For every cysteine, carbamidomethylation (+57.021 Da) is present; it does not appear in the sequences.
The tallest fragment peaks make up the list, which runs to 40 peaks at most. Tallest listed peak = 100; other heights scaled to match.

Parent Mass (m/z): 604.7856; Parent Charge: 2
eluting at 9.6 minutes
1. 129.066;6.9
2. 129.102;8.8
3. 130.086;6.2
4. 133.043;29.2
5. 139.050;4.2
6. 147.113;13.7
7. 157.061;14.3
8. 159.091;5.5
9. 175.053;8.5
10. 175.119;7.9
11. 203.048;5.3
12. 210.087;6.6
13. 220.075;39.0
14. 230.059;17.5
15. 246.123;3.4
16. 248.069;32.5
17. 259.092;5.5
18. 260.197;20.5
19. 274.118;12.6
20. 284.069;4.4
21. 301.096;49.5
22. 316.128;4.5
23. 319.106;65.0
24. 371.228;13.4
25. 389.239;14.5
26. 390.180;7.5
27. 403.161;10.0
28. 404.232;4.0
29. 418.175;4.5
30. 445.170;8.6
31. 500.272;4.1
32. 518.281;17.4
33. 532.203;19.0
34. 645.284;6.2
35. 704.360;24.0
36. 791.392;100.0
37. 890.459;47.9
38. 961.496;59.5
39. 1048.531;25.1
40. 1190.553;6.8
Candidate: CSAVSWEELK - high, 99%
Modifications: only the fixed ones
Chemical formula: C52H81N13O18S
Precursor error: +1.9 ppm
Matched intensity: 90%
Backbone bonds with an ion: 9 of 9
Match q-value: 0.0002
Measured neutral mass: 1207.557 Da
Order taken from the database: none
Identified fragments:
1. 129.066;6.9 <?>
2. 129.102;8.8 <y_1-H2O>
3. 130.086;6.2 <y_1-NH3>
4. 133.043;29.2 <a_1>
5. 139.050;4.2 <?>
6. 147.113;13.7 <y_1>
7. 157.061;14.3 <?>
8. 159.091;5.5 <imm(W)>
9. 175.053;8.5 <?>
10. 175.119;7.9 <?>
11. 203.048;5.3 <?>
12. 210.087;6.6 <?>
13. 220.075;39.0 <a_2>
14. 230.059;17.5 <b_2-H2O>
15. 246.123;3.4 <internal SW-CO>
16. 248.069;32.5 <b_2>
17. 259.092;5.5 <internal EE>
18. 260.197;20.5 <y_2>
19. 274.118;12.6 <internal SW>
20. 284.069;4.4 <?>
21. 301.096;49.5 <b_3-H2O>
22. 316.128;4.5 <internal WE>
23. 319.106;65.0 <b_3>
24. 371.228;13.4 <y_3-H2O>
25. 389.239;14.5 <y_3>
26. 390.180;7.5 <a_4>
27. 403.161;10.0 <internal SWE>
28. 404.232;4.0 <?>
29. 418.175;4.5 <b_4>
30. 445.170;8.6 <internal WEE>
31. 500.272;4.1 <y_4-H2O>
32. 518.281;17.4 <y_4>
33. 532.203;19.0 <internal SWEE>
34. 645.284;6.2 <?>
35. 704.360;24.0 <y_5>
36. 791.392;100.0 <y_6>
37. 890.459;47.9 <y_7>
38. 961.496;59.5 <y_8>
39. 1048.531;25.1 <y_9>
40. 1190.553;6.8 <?>

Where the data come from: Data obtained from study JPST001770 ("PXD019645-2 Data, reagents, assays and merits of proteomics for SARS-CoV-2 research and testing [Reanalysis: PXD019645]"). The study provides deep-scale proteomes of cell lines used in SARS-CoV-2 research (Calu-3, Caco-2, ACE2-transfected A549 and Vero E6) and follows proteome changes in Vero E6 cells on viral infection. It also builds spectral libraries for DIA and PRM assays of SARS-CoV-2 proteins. The digesting enzyme was trypsin. Recorded on Orbitrap Fusion Lumos.